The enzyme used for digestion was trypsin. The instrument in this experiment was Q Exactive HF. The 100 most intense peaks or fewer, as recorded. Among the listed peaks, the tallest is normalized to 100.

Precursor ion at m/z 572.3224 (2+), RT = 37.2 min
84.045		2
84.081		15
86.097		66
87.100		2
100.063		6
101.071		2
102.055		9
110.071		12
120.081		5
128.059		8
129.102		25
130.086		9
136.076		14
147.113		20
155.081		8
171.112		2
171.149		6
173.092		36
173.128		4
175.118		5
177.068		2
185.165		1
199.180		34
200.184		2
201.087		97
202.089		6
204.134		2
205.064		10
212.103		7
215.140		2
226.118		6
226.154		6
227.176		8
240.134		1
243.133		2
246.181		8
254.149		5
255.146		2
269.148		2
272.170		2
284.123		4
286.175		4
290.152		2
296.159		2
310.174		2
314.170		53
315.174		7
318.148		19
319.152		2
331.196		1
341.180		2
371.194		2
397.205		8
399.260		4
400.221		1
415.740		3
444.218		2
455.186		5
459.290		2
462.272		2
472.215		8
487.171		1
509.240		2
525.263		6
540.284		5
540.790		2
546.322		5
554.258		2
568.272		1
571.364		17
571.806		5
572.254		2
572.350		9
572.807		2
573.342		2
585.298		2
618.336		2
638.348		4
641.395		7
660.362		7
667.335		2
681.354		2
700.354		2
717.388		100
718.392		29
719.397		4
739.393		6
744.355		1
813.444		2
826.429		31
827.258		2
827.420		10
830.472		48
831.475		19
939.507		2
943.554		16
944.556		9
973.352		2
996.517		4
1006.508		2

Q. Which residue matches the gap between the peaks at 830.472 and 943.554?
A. The match is leucine or isoleucine (L/I): gap 113.082, residue mass 113.084.

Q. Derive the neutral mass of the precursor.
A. Neutral mass: 1142.630 Da; formula: (m/z − 1.00728) × 2.

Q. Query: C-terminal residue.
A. K, lysine.

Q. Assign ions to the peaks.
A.
  147.113 y1
  246.181 y2
  459.290 y4
  546.322 y5
  660.362 y6
  717.388 y7
  830.472 y8
  415.740 y8++
  943.554 y9
  201.087 b2
  314.170 b3
  129.102 y1-H2O
  130.086 y1-NH3
  700.354 y7-NH3
  813.444 y8-NH3
  296.159 b3-H2O
  667.335 b7-H2O
  173.092 a2
  286.175 a3
  171.112 internal-IG
  199.180 internal-LI-CO
  215.140 internal-EL-CO
  227.176 internal-LI
  243.133 internal-EL
  400.221 internal-SNVV
  84.045 immonium E-H2O
  84.081 immonium K-NH3
  86.097 immonium L/I
  102.055 immonium E
  87.100 immonium L/I 13C
  200.184 internal-LI-CO 13C
  202.089 b2 13C
  315.174 b3 13C
  718.392 y7 13C
  719.397 y7 13C2
  831.475 y8 13C
  944.556 y9 13C

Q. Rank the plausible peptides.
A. AELIGNSNVVK 99%

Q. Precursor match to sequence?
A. Referenced to the computed m/z of 572.3220, the error is +0.6 ppm.

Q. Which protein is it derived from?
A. Aminopeptidase N (A0A7M7QIJ2), residues 1375 to 1385.

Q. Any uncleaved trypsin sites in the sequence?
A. None were missed.

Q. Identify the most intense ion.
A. The ion y7 gives the peak at m/z 717.388; it corresponds to the last 7 residues (GNSNVVK), charge 1+.